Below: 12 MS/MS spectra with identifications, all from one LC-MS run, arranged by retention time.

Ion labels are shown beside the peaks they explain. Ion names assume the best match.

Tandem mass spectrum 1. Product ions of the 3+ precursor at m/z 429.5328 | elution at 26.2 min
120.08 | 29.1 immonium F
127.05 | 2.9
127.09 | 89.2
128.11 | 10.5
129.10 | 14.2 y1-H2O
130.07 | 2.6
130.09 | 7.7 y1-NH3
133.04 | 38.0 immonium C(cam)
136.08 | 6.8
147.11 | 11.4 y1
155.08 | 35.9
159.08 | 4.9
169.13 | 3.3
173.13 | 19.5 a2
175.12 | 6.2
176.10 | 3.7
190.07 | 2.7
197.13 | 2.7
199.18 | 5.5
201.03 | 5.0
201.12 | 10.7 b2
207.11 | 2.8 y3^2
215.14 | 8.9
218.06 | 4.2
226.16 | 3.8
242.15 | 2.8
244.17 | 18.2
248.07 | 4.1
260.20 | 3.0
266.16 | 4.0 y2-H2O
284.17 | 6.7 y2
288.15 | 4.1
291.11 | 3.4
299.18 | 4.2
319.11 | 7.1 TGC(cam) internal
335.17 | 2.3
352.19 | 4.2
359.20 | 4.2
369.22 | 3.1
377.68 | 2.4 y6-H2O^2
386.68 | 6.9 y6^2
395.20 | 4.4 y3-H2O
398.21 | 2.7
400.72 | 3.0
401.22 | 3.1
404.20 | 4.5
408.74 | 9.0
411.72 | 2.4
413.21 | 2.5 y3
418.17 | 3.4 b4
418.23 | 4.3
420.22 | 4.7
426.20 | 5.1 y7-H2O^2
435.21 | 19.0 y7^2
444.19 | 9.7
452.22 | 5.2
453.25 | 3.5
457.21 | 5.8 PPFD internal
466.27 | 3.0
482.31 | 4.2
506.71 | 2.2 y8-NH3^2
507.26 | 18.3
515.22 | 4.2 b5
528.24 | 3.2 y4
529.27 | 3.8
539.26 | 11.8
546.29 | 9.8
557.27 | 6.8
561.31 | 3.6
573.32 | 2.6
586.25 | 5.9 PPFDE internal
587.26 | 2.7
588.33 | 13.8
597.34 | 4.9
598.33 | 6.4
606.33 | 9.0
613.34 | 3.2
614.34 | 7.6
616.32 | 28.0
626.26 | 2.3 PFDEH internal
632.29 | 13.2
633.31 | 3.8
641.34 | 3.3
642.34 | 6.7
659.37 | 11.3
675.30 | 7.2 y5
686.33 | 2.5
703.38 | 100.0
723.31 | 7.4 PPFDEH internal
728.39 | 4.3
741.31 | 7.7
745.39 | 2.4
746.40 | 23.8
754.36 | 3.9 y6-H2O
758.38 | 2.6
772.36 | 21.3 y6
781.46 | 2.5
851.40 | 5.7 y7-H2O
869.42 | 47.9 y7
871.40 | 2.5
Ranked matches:
1. VTGC(cam)PPFDEHK, 99%
Modified residues: carbamidomethylation on C4
Chemical formula: C56H83N15O18S
Precursor mass error: +0.3 ppm
Share of listed intensity explained: 33%
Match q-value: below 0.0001

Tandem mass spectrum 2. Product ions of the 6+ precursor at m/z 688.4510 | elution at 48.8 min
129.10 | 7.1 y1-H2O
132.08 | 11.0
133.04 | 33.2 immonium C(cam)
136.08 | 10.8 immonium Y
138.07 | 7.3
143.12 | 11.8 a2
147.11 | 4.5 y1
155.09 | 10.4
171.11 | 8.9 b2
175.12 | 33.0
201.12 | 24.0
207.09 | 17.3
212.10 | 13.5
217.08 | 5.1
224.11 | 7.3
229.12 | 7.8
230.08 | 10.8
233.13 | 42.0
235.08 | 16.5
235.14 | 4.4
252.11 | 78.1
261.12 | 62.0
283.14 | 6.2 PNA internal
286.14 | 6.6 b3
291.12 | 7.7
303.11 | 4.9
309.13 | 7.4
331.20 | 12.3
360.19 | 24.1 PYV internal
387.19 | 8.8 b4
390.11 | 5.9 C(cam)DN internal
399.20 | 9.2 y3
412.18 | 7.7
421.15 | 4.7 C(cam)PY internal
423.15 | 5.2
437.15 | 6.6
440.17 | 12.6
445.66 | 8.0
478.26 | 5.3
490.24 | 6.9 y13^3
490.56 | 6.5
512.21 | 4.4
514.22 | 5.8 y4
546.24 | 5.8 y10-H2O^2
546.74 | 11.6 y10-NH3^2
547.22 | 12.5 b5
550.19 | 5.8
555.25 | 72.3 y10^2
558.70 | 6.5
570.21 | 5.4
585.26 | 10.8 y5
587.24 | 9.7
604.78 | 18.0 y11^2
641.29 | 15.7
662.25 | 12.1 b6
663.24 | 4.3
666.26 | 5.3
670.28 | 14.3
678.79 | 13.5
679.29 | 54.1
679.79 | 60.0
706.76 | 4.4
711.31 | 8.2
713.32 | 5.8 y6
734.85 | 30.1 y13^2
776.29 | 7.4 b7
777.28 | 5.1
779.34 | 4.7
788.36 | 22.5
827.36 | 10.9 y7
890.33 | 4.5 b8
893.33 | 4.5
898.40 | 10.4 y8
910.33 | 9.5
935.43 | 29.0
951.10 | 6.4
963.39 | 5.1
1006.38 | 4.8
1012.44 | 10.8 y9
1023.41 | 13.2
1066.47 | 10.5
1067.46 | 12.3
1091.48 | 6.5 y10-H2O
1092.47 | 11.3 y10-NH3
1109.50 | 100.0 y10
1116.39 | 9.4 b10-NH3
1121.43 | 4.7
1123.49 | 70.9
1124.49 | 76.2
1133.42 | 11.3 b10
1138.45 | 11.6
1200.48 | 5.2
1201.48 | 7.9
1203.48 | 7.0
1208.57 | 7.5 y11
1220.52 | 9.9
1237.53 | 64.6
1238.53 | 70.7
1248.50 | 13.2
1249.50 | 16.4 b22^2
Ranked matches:
1. IGDTC(cam)DNNQDIDEDGHQNNLDNC(cam)PYVPNANQADHDK, 99%
Modified residues: carbamidomethylation on C5 and carbamidomethylation on C23
Chemical formula: C164H245N53O69S2
Precursor mass error: -2.7 ppm
Share of listed intensity explained: 33%
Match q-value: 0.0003

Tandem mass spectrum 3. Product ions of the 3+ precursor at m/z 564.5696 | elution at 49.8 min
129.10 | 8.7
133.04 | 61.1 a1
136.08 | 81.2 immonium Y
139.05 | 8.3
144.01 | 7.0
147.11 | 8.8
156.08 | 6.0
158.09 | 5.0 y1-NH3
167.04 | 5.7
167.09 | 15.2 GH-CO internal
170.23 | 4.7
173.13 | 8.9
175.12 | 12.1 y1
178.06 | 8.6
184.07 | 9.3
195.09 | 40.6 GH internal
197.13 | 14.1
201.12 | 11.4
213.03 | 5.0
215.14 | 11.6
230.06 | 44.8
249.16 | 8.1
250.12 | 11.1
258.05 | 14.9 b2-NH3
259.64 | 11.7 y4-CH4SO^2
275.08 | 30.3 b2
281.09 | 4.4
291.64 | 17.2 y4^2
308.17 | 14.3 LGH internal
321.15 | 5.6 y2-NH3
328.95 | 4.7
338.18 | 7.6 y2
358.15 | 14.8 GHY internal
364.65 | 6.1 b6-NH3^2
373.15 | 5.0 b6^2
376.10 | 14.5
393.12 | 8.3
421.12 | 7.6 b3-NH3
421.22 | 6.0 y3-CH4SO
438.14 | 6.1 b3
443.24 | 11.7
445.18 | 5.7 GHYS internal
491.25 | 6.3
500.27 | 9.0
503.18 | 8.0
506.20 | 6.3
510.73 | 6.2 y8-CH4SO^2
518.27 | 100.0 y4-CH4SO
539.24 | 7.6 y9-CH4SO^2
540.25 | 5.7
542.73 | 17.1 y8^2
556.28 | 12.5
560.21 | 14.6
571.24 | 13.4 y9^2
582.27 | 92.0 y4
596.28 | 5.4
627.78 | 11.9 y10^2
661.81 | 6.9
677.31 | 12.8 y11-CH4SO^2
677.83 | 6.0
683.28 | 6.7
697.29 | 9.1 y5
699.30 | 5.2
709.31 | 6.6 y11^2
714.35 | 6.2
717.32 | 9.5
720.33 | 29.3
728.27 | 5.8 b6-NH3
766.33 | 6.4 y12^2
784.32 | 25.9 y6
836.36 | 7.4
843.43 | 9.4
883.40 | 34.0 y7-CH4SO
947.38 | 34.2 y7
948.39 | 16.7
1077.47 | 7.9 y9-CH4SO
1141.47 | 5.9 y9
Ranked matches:
1. C(cam)NYLGHYSDPM(ox)YR, 99%
Modified residues: carbamidomethylation on C1 and oxidation on M11
Chemical formula: C73H102N20O23S2
Precursor mass error: +0.1 ppm
Share of listed intensity explained: 66%
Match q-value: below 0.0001

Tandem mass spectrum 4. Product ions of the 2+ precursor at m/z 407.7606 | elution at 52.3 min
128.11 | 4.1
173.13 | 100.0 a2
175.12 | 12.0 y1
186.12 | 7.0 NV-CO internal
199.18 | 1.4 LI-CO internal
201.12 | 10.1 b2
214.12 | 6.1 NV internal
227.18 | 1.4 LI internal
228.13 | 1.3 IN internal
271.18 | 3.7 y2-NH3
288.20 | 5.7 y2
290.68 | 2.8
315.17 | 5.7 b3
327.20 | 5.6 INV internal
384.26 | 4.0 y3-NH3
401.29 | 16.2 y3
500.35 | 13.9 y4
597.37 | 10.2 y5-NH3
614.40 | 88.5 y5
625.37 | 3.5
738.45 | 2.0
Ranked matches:
1. SINVLIR, 99%
Modified residues: none
Chemical formula: C36H67N11O10
Precursor mass error: -0.7 ppm
Share of listed intensity explained: 96%
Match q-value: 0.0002

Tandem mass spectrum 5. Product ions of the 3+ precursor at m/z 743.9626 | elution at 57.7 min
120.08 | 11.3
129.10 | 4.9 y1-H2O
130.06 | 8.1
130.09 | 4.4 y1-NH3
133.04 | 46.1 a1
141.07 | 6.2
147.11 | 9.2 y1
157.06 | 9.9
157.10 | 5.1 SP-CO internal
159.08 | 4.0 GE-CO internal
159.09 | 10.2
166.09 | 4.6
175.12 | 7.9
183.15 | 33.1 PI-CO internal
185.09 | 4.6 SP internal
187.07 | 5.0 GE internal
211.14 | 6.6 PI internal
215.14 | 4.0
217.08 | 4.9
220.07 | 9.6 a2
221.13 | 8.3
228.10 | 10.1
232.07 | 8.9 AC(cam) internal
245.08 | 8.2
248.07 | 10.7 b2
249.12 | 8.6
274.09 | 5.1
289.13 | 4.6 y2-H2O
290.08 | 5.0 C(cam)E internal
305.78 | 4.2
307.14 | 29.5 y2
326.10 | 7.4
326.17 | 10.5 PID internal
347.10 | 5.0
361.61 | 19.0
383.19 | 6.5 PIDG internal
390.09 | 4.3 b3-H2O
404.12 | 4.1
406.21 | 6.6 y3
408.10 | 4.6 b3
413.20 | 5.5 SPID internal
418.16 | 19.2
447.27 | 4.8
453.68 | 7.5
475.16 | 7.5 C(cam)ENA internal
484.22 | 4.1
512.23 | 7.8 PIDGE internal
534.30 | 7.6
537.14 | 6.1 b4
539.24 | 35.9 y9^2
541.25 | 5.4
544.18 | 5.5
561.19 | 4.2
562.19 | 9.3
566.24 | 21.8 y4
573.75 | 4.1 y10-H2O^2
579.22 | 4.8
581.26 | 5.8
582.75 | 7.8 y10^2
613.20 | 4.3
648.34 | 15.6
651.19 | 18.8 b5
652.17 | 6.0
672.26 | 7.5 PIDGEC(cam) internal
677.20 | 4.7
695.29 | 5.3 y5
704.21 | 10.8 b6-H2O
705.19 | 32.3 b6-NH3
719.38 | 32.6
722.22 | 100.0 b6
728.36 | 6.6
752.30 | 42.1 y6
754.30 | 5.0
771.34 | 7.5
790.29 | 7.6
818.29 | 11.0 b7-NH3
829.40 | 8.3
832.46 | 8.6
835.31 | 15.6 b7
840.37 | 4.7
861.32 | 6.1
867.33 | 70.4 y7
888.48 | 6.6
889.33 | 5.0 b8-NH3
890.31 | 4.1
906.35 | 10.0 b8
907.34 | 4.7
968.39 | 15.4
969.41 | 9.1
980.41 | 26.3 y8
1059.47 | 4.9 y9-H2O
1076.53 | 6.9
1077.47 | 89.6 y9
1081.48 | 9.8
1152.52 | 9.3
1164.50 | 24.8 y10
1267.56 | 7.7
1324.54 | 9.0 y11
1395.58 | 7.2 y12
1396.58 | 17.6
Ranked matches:
1. C(cam)SC(cam)ENAIAC(cam)SPIDGEC(cam)VC(cam)K, 99%
Modified residues: carbamidomethylation on C1, carbamidomethylation on C3, carbamidomethylation on C9, carbamidomethylation on C16 and carbamidomethylation on C18
Chemical formula: C85H140N26O34S5
Precursor mass error: +1.4 ppm
Share of listed intensity explained: 65%
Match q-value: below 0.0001

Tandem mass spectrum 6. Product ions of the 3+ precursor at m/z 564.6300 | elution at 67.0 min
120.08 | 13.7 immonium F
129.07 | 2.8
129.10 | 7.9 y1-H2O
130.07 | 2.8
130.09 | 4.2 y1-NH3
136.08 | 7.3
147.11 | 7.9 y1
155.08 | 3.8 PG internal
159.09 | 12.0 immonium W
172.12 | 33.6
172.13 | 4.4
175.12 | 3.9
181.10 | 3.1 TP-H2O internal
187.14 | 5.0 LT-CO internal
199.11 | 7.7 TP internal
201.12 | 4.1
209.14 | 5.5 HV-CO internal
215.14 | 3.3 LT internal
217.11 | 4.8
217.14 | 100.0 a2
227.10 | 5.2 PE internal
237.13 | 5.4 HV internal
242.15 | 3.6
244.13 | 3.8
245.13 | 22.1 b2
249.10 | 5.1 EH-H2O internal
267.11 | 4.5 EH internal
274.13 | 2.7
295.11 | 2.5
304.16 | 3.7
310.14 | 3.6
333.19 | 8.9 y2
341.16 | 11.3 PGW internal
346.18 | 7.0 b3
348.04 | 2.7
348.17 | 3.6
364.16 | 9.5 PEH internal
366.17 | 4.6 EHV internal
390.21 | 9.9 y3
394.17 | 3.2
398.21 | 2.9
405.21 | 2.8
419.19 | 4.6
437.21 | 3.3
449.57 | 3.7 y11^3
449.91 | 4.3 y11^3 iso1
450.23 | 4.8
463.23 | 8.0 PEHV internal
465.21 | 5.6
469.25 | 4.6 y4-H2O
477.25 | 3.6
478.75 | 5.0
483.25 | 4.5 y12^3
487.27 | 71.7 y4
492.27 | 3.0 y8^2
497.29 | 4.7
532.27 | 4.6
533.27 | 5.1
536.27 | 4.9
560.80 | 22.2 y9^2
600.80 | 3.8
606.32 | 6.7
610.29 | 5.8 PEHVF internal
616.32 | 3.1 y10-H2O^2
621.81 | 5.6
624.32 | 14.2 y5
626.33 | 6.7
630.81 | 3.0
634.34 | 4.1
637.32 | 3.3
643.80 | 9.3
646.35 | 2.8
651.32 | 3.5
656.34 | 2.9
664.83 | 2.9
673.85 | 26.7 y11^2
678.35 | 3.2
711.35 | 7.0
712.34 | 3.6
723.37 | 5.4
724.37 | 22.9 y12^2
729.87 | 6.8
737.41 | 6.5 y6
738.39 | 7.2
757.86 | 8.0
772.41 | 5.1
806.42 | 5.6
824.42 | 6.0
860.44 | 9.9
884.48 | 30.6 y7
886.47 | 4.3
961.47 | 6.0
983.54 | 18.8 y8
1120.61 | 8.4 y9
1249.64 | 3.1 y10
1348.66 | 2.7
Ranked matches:
1. MLTPEHVFIHPGWK, 99%
Modified residues: none
Chemical formula: C81H118N20O18S
Precursor mass error: +1.7 ppm
Share of listed intensity explained: 65%
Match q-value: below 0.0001

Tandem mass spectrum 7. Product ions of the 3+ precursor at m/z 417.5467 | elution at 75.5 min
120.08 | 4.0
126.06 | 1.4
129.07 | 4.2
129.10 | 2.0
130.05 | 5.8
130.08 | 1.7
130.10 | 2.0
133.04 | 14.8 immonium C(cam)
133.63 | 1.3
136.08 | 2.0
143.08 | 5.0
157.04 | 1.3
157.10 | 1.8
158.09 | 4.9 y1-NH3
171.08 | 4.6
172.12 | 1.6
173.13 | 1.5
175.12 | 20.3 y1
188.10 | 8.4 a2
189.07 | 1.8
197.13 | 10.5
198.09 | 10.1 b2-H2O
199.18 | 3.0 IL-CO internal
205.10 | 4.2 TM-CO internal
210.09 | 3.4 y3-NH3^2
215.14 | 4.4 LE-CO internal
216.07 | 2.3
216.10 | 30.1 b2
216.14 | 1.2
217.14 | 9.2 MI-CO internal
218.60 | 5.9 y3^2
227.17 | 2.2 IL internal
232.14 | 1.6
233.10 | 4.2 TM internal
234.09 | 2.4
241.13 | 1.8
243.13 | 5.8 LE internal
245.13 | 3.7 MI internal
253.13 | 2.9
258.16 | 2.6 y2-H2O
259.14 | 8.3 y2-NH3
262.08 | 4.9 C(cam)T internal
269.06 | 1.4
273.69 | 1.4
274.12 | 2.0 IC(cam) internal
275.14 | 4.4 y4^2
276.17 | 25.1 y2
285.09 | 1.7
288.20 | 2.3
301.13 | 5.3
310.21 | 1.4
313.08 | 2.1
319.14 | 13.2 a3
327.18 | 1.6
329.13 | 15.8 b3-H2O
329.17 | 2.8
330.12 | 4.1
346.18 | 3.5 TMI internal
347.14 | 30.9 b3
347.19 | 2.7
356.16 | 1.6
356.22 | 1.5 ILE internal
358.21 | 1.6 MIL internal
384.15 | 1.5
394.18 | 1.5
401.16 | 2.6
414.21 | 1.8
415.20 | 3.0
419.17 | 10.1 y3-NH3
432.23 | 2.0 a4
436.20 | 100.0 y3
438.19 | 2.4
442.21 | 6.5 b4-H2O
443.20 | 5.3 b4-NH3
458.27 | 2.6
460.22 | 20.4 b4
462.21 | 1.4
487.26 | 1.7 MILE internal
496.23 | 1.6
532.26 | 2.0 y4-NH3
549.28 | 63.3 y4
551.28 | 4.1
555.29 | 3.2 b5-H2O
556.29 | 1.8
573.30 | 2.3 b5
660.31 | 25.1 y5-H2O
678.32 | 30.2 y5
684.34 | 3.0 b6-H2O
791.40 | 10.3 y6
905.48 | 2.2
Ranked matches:
1. NTMILEIC(cam)TR, 99%
Modified residues: carbamidomethylation on C8
Chemical formula: C51H91N15O17S2
Precursor mass error: +1.9 ppm
Share of listed intensity explained: 82%
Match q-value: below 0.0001

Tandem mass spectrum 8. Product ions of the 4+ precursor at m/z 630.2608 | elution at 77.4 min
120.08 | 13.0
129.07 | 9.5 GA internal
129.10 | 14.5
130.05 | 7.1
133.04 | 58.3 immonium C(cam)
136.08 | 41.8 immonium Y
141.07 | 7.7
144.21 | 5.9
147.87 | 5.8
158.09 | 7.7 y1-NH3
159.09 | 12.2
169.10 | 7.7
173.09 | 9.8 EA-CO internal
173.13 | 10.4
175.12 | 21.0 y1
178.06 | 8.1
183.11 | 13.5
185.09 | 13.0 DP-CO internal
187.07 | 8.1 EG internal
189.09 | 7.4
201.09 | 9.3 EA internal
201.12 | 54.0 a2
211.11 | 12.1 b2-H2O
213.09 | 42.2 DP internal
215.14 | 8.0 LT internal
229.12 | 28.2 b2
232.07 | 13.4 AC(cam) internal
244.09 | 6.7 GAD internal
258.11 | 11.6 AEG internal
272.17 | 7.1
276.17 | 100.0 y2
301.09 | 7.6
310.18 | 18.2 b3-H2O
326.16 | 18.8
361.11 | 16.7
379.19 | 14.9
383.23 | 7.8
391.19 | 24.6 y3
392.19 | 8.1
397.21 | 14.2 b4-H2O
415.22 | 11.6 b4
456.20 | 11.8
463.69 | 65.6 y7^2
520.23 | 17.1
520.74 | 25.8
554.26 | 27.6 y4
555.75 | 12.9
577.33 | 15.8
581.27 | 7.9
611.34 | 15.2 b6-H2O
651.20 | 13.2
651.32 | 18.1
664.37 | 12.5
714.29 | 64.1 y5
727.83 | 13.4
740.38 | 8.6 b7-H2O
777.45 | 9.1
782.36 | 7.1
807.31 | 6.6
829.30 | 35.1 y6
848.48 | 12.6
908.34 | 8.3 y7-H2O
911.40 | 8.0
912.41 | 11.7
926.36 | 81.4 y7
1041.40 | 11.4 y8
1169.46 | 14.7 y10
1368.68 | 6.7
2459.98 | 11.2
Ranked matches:
1. EVVSLTEAC(cam)C(cam)AEGADPDC(cam)YDTR, 99%
Modified residues: carbamidomethylation on C9, carbamidomethylation on C10 and carbamidomethylation on C18
Chemical formula: C100H156N28O42S3
Precursor mass error: +1.9 ppm
Share of listed intensity explained: 67%
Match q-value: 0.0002
Probably mixed in: HRLEDMEQALSPSVFK (3+), giving 651.32 [b5]; 664.37 [y6]; 777.45 [y7]; 782.36 [b6]; 848.48 [y8]; 911.40 [b7]

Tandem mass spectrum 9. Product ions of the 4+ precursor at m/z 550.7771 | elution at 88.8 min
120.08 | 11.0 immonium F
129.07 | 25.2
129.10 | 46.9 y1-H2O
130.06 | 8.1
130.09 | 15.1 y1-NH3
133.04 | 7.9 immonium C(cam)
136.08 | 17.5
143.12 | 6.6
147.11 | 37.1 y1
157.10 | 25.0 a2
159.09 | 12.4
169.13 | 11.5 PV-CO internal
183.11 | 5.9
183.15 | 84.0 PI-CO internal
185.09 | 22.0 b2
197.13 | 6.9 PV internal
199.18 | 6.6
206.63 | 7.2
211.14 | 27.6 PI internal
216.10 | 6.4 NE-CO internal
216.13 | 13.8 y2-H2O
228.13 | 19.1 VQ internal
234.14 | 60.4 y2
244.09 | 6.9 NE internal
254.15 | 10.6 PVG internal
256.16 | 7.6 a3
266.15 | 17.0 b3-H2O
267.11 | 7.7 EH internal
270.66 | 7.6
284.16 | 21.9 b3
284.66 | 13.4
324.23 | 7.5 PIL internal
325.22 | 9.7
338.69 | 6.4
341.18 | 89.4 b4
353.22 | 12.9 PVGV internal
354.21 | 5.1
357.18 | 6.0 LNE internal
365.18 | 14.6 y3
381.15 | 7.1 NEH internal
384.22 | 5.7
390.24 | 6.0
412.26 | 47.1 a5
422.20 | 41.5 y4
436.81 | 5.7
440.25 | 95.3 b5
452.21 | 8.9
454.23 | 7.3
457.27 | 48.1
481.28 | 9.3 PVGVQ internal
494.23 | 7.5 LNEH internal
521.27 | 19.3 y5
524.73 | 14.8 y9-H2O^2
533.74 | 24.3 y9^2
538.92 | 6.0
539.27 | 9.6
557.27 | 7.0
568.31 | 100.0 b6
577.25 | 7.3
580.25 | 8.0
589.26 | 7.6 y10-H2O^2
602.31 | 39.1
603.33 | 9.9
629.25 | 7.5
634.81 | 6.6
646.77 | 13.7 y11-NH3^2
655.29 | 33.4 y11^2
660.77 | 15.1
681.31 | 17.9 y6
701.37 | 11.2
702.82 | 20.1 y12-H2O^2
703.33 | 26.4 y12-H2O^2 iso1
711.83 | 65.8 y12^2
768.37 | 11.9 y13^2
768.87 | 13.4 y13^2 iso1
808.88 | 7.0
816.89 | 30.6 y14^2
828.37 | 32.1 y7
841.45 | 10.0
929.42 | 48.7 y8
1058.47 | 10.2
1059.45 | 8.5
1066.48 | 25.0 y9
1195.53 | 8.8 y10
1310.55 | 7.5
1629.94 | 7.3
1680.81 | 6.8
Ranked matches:
1. SPVGVQPILNEHTFC(cam)VGMSK, 95%
Modified residues: carbamidomethylation on C15
Chemical formula: C96H154N26O29S2
Precursor mass error: -1.1 ppm
Share of listed intensity explained: 77%
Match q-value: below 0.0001

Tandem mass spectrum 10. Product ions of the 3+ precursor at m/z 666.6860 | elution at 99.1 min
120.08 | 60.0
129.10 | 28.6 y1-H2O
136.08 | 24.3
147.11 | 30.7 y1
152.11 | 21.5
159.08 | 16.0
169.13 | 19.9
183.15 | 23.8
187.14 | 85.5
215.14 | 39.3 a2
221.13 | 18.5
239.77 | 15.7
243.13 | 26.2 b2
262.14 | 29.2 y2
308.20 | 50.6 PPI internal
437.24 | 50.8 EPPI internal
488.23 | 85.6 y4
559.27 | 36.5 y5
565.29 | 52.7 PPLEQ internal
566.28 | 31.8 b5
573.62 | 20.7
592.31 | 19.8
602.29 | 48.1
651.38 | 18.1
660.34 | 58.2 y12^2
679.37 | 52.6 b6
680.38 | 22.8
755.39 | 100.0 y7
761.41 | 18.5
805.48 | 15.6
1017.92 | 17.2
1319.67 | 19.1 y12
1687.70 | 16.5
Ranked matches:
1. IEEPPIPPLEQPVAPEDK, 90%
Modified residues: none
Chemical formula: C91H144N20O30
Precursor mass error: +0.2 ppm
Share of listed intensity explained: 59%
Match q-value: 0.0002

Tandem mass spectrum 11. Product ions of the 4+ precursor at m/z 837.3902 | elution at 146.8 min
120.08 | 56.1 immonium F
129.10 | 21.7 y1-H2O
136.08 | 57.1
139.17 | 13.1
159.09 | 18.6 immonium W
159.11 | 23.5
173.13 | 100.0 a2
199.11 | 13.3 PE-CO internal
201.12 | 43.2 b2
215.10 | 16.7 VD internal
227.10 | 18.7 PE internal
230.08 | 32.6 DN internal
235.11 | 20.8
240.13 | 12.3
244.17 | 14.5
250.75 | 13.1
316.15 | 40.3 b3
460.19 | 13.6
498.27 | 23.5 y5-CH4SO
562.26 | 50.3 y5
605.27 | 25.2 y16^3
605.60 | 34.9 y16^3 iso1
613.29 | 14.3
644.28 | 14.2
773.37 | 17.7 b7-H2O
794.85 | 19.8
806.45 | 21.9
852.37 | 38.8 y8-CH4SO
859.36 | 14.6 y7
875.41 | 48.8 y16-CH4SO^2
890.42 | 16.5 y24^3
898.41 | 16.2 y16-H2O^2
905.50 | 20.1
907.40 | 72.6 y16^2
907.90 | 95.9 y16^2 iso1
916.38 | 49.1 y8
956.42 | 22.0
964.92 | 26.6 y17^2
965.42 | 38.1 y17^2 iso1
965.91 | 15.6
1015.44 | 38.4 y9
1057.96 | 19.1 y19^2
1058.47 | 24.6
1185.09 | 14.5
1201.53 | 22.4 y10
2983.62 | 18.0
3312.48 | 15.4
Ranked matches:
1. SLDFNTLVDNISVDPETGDLWVGC(cam)HPNGM(ox)K, 90%
Modified residues: carbamidomethylation on C24 and oxidation on M29
Chemical formula: C144H220N38O50S2
Precursor mass error: +1.0 ppm
Share of listed intensity explained: 73%
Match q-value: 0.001

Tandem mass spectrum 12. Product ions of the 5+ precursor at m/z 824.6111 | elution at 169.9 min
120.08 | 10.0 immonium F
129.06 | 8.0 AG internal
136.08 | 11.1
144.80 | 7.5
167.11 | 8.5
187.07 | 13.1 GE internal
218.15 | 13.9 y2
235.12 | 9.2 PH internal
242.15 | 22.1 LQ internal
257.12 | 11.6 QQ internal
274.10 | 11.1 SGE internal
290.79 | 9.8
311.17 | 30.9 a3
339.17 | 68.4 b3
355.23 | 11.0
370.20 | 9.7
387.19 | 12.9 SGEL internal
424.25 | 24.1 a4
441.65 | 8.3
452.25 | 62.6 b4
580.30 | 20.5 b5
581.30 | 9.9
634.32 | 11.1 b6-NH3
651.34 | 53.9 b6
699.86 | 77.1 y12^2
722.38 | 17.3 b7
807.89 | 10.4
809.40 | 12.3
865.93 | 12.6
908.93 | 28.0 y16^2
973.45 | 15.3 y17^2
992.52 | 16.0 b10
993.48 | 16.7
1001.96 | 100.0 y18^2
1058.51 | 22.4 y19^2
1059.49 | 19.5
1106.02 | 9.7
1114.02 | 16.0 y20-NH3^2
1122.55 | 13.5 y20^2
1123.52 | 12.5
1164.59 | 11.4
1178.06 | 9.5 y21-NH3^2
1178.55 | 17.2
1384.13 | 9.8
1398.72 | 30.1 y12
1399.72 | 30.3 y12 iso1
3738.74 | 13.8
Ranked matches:
1. (pyro)-QNLLQAAGNVGQASGELLQQIGESDTDPHFQDALMQLAK, 90%
Modified residues: cyclisation to pyroglutamate on the N-terminus
Chemical formula: C176H280N50O62S
Precursor mass error: +4.3 ppm
Share of listed intensity explained: 77%
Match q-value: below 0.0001

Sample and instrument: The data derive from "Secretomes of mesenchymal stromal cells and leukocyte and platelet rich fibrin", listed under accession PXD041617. Biological source: Homo sapiens. Conditioned media (48 h supplement-free culture or L-PRF), 3 kDa ultrafiltration, BCA assay, 10 µg protein trypsin digested; 0.5 µg peptides on Ultimate 3000 nano-LC with Orbitrap Exploris 480, label-free quantitation. Sample details: material: L-PRF conditioned medium; extract: conditioned medium, 3 kDa ultrafiltration. Enzyme used for proteolysis: trypsin. Dissociation method: HCD.